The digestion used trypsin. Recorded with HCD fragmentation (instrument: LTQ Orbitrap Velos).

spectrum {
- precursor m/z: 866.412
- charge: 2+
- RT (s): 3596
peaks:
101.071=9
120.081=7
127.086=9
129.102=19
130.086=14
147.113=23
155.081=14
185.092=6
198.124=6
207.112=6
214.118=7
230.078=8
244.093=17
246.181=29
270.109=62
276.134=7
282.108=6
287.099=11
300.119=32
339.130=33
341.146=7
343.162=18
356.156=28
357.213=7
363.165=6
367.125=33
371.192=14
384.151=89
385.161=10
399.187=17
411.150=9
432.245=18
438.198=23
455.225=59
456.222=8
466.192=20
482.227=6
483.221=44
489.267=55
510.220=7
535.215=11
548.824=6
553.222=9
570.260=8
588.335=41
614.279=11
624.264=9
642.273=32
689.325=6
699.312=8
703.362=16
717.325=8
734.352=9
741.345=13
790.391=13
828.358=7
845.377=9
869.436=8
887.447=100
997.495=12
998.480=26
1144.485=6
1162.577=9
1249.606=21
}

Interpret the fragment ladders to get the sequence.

Neutral precursor mass: 1730.809 Da, from m/z 866.412 at charge 2+.

For the y series, read from the C-terminus and start from water plus a proton (19.018):
y1 147.113: +128.095 = K
y2 246.181: +99.068 = V
y(n) 432.245: +186.064 = perhaps W, or A + D, or E + G (order unknown)
y(n) 489.267: +57.022 = G
y(n) 588.335: +99.068 = V
y(n) 703.362: +115.027 = D
y(n) 790.391: +87.029 = S
y(n) 887.447: +97.056 = P
y(n) 1162.577: +275.130 = perhaps F + Q, or K + M(+15.99) (order unknown)
y(n) 1249.606: +87.029 = S
From the last y ion to the intact peptide (MH+): 482.21 = a gap (residues unknown)

b series read N-terminus first; origin at a proton (1.007):
b2 155.081: +154.074 = perhaps G + P (order unknown)
b3 270.109: +115.028 = D
b4 384.151: +114.042 = N
b5 483.221: +99.070 = V
b7 717.325: +234.104 = perhaps A + Y, or F + S, or H + P (order unknown)
b8 845.377: +128.052 = Q
b(n) 1144.485: +299.108 = a gap (residues unknown)

Joining the ladders at b 717.325 and y 1162.577: 147.08 = F

Reading, N- to C-terminus: [gap 154.074]DNVSFQPSDVG[gap 186.064]VK (unresolved stretches are given as masses).

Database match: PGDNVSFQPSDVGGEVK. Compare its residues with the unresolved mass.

154.074 = PG (calculated 154.074)
186.064 = GE (calculated 186.064)
The peptide's calculated mass is 1730.811 Da.

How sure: 99%
Fragment assignments: Imm-Q (101.071), Imm-F (120.081), a2 (127.086), y1-H2O (129.102), y1-NH3 (130.086), y1 (147.113), b2 (155.081), internal PS (185.092), internal NV (214.118), internal DN (230.078), internal GGE (244.093), y2 (246.181), b3 (270.109), internal FQ (276.134), internal PSD-H2O (282.108), internal GDN (287.099), internal PSD (300.119), internal VGGE (343.162), a4 (356.156), y3-H2O (357.213), internal SFQ (363.165), b4-NH3 (367.125), b4 (384.151), internal PSDV (399.187), y4 (432.245), a5 (455.225), b5-NH3 (466.192), b5 (483.221), y5 (489.267), b6-NH3 (553.222), y6 (588.335), a7 (689.325), b7-H2O (699.312), y7 (703.362), b7 (717.325), y8 (790.391), b8-NH3 (828.358), b8 (845.377), y9-H2O (869.436), y9 (887.447), y10-H2O (997.495), y10-NH3 (998.480), b11 (1144.485), y11 (1162.577), y12 (1249.606)